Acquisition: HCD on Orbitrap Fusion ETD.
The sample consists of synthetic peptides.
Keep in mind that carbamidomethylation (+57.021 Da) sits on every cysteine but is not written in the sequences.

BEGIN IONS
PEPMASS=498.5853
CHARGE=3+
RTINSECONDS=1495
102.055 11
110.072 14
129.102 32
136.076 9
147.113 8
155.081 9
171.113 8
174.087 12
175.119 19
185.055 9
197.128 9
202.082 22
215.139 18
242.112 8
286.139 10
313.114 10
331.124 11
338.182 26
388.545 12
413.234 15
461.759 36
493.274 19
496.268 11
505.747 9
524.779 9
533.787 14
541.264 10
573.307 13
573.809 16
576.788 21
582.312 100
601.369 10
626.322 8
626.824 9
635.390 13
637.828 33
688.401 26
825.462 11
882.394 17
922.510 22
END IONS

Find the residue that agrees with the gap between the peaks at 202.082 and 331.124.
Measured gap 129.042 versus residue mass 129.043: a match to glutamate (E).

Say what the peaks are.
y1 at 175.119; y5 at 601.369; y6 at 688.401; y7 at 825.462; y7^2 at 413.234; y8 at 922.510; y8^2 at 461.759; y10^2 at 533.787; y11^2 at 582.312; y11^3 at 388.545; b2 at 202.082; b3 at 331.124; y9-H2O^2 at 496.268; y10-H2O^2 at 524.779; y11-H2O^2 at 573.307; y12-H2O^2 at 637.828; b2-NH3 at 185.055; b3-H2O at 313.114; a2 at 174.087; internal PG at 155.081; internal PGS at 242.112; internal HSL at 338.182; imm E at 102.055; imm H at 110.072; y11-H2O^2+i at 573.809

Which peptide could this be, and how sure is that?
NSEPGSPHSLEALR (99%)